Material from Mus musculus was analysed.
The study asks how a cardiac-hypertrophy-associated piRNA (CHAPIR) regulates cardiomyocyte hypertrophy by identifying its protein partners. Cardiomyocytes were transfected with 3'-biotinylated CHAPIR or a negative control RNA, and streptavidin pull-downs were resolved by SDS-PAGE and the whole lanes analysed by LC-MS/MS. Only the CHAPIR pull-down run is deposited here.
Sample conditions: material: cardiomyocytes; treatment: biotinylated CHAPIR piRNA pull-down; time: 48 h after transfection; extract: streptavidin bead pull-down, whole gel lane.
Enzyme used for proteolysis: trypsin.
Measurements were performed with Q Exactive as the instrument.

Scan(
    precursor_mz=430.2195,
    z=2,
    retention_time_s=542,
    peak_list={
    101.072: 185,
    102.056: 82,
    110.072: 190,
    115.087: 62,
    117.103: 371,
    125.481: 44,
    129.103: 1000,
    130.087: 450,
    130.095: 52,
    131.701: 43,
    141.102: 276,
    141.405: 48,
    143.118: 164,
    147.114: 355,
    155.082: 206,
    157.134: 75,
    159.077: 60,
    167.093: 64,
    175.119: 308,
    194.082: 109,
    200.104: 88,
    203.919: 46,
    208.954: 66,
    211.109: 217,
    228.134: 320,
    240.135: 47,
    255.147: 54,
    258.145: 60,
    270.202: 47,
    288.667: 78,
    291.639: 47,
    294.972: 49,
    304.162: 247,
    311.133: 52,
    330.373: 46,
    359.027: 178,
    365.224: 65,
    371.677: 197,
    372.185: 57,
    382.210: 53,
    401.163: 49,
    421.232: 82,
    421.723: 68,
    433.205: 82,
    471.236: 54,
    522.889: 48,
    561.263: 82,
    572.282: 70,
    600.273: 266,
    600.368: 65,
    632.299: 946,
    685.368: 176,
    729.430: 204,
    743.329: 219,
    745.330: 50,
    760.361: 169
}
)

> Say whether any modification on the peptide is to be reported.
No.

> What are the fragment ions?
101.072 [imm. Q]; 102.056 [imm. E]; 175.119 [y(1)]; 211.109 [b(2)-NH3]; 228.134 [b(2)]; 304.162 [y(2)]; 371.677 [y(6)-H2O^2]; 433.205 [y(3)]; 561.263 [y(4)]; 632.299 [y(5)]; 743.329 [y(6)-NH3]; 760.361 [y(6)]

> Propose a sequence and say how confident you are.
VQAQEER, probability 90%